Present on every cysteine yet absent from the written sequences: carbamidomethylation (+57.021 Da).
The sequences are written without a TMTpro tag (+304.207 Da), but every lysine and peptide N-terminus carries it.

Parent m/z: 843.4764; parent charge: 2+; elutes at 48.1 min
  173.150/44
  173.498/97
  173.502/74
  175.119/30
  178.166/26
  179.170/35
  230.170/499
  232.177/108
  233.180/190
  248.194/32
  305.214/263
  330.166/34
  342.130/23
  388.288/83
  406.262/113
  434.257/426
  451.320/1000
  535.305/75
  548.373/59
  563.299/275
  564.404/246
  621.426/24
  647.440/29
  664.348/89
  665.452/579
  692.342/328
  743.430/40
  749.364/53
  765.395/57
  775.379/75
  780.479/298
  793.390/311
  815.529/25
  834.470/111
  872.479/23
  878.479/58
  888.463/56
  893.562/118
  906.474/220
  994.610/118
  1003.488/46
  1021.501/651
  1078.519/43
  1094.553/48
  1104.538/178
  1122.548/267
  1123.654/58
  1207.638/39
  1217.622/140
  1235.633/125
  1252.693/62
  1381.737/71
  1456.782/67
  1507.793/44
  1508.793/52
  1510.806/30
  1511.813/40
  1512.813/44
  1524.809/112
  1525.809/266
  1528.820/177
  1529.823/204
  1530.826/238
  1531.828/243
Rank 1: EEETLDTIK
P(correct): 99%
Runners-up: none found
Monoisotopic mass: 1684.9380 Da; Matched intensity: 68%; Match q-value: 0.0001; Observed mass: 1684.938 Da; Order taken from the database: none
Fragment matches:
451.32 → y1
564.40 → y2
665.45 → y3
780.48 → y4
893.56 → y5
994.61 → y6
1123.65 → y7
1252.69 → y8
434.26 → b1
563.30 → b2
692.34 → b3
793.39 → b4
906.47 → b5
1021.50 → b6
1122.55 → b7
1235.63 → b8
647.44 → y3-H2O
775.38 → b4-H2O
888.46 → b5-H2O
1003.49 → b6-H2O
1104.54 → b7-H2O
1217.62 → b8-H2O
406.26 → a1
535.31 → a2
664.35 → a3
765.40 → a4
878.48 → a5
1094.55 → a7
1207.64 → a8
834.47 → prec-H2O^2+
330.17 → internal TLD
305.21 → cleaved tag

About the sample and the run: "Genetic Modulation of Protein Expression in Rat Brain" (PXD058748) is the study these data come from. The sample was obtained from Rattus norvegicus. Sample details: material: whole brain. Protein cleavage by trypsin. Instrument and fragmentation method: Orbitrap Fusion, HCD.